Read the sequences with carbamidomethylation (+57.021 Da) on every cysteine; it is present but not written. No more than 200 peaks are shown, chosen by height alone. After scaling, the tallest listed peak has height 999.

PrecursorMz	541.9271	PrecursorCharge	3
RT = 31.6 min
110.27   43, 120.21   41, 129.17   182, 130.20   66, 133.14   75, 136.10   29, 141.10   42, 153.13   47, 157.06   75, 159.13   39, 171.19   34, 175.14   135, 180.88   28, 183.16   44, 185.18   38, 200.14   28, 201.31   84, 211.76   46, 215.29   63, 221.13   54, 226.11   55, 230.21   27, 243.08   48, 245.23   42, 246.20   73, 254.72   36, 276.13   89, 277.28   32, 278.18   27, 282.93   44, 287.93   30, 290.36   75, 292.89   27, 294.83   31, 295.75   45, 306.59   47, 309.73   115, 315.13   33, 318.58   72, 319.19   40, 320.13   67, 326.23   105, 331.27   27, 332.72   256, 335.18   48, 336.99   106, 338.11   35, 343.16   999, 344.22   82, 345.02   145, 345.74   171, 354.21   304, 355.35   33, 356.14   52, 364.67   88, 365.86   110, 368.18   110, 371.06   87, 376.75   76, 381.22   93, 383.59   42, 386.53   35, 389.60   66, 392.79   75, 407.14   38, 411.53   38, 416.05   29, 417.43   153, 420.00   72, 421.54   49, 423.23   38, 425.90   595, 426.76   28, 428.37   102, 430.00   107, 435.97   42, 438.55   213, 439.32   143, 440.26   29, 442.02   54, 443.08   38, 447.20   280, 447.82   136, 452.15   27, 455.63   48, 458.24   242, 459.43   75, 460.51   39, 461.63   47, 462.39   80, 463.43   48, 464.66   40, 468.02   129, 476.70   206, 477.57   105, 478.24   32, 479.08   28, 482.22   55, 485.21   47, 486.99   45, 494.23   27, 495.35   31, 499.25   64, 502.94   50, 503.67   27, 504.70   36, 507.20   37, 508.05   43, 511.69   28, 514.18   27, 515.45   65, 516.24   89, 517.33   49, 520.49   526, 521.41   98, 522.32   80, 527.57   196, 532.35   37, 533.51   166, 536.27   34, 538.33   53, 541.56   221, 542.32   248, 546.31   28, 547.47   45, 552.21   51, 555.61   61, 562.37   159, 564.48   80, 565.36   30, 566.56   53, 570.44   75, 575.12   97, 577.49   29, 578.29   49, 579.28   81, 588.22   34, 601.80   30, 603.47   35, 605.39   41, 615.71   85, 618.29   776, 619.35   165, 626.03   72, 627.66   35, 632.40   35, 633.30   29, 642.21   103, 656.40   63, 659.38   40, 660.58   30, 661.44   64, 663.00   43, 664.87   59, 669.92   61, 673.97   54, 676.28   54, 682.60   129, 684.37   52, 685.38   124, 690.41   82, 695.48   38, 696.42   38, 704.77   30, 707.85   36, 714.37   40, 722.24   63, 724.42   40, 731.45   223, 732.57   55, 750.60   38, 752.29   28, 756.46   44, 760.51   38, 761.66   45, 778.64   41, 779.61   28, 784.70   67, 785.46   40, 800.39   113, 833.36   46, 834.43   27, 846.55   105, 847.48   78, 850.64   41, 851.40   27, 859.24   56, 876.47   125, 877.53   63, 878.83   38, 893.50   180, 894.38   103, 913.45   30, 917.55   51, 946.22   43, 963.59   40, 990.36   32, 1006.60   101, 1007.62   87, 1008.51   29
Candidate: (+43.01)-HRLEQADICDPAR, probability 0.80
Precursor neutral mass: 1622.759 Da
Explained peaks: 343.16 y3, 618.29 y5, 354.21 b5++, 447.20 b7++, 458.24 y4, 731.45 y6, 893.50 b7, 619.35 y5 isotope, 175.14 y1, 309.73 y5++, 326.23 y3-NH3, 894.38 b7 isotope, 1006.60 b8, 579.28 b4, 246.20 y2, 732.57 y6 isotope

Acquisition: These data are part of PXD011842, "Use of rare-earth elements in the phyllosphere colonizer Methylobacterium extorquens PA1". Sample organism: Methylorubrum extorquens PA1. Experimental condition: strain: PA1; material: bacterial cells. The peptides result from digestion with trypsin. Peptides were fragmented with HCD and the spectra were recorded on Orbitrap Fusion. Fragment m/z values are accurate only to about 0.5.